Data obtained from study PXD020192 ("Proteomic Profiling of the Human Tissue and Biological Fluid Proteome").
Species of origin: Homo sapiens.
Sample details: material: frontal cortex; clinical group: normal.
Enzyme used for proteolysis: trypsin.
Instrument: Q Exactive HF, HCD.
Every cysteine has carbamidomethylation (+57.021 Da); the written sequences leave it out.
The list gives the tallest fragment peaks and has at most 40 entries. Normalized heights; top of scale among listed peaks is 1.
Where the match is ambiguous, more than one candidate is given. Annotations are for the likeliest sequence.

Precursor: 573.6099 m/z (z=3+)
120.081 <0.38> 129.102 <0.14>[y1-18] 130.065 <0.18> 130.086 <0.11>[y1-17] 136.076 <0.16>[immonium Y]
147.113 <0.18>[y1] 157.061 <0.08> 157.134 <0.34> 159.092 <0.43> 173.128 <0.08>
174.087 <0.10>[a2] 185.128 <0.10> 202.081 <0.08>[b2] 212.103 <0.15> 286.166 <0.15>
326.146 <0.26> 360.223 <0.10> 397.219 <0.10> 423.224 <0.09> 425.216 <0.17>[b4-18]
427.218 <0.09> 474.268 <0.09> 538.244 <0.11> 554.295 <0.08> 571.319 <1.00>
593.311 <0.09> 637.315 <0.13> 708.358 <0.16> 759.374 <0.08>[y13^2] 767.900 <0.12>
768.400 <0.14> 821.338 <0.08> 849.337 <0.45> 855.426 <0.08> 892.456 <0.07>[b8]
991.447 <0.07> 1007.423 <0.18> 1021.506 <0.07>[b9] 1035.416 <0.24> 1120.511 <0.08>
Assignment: NSLQYSAKEHGMPEK
Probability correct: 90%
Modifications: none
Calculated monoisotopic mass: 1717.8094 Da
Error: -0.9 ppm
Share of listed intensity explained: 17%
Protein's organism: Homo sapiens
Measured neutral mass: 1717.808 Da